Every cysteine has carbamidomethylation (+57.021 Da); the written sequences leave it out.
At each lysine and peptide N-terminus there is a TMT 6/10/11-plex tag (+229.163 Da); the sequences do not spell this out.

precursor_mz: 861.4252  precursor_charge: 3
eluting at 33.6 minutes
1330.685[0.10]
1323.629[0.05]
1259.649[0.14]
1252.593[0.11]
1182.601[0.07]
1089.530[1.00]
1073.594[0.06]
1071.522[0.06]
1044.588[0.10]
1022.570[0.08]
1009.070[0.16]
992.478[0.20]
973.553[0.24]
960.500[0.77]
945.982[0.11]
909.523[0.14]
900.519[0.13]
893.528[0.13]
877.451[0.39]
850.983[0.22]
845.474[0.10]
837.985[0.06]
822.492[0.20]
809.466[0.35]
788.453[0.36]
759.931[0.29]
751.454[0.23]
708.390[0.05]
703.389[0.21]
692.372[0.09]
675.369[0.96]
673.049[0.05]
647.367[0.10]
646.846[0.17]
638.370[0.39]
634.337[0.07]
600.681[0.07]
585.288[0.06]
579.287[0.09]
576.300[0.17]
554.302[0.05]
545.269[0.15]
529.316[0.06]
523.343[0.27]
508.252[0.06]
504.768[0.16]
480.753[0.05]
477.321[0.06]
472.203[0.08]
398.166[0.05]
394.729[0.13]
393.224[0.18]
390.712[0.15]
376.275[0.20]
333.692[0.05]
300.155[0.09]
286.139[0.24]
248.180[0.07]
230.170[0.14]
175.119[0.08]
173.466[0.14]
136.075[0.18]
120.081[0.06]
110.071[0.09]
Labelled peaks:
  120.081 immonium F
  136.075 immonium Y
  175.119 y1
  230.170 tag ion
  286.139 internal-IGD
  300.155 internal-DLA
  393.224 y3
  398.166 internal-PN[Deamidated]GQ
  508.252 y4
  545.269 y10++
  576.300 b4
  579.287 y5
  675.369 b5
  692.372 y6
  788.453 b6
  845.474 b7
  877.451 y8
  960.500 b8
  992.478 y9
  1071.522 y10-H2O
  1073.594 b9
  1089.530 y10
  1252.593 y11
  1259.649 b11
  1323.629 y12
  1330.685 b12
Peptide: ASMGVIGDLADAYPN[Deamidated]GQLADAFR [near certain, 99%]
Modified residues: deamidation on N15
Matched intensity: 53%
Cleavages seen: 16 of 22
Protein match: Importin-95 (CTHT_0012280, G0S143)
Taxon: Chaetomium thermophilum
Observed mass: 2581.254 Da
Order not shown by the fragments: A1-G4, A10-D11, G16-Q17, A21-F22

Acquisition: This one is from Thermochaetoides thermophila. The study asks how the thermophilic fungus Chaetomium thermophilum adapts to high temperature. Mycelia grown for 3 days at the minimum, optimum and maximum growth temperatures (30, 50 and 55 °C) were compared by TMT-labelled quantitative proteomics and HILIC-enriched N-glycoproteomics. Sample details: strain: CGMCC 3.17990; material: mycelium; medium: CCM medium; time: 3 days growth; temperature: 30, 50 and 55 °C mixed in one TMT set; fraction: 16. Digested with trypsin. MS/MS on Q Exactive Plus, fragmentation by HCD.